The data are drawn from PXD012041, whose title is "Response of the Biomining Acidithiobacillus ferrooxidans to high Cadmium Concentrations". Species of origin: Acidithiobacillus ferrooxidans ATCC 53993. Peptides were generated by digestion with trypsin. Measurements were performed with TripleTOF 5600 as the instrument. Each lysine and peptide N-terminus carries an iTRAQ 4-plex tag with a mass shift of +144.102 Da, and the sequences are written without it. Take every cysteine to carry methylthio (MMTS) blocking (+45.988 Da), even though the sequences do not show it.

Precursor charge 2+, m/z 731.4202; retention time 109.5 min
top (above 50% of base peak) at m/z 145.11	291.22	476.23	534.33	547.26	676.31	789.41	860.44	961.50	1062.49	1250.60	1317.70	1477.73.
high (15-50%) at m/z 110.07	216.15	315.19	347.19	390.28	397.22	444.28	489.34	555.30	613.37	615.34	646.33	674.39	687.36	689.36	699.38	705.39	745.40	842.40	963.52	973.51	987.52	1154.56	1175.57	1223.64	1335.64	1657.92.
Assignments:
b5: 676.31
y1: 291.22
b4: 547.26
b7: 860.44
b3: 476.23
b6: 789.41
y3: 489.34
b2: 347.19
b8: 973.51
y10-17^2+: 615.34
Proposed sequence: AMEAEIALVVK, 0.99
PTMs: only the fixed ones
Mass error: -17.6 ppm
From protein: 5-methyltetrahydropteroyltriglutamate--homocysteine methyltransferase (metE, B5ELU7)
Taxon: Acidithiobacillus ferrooxidans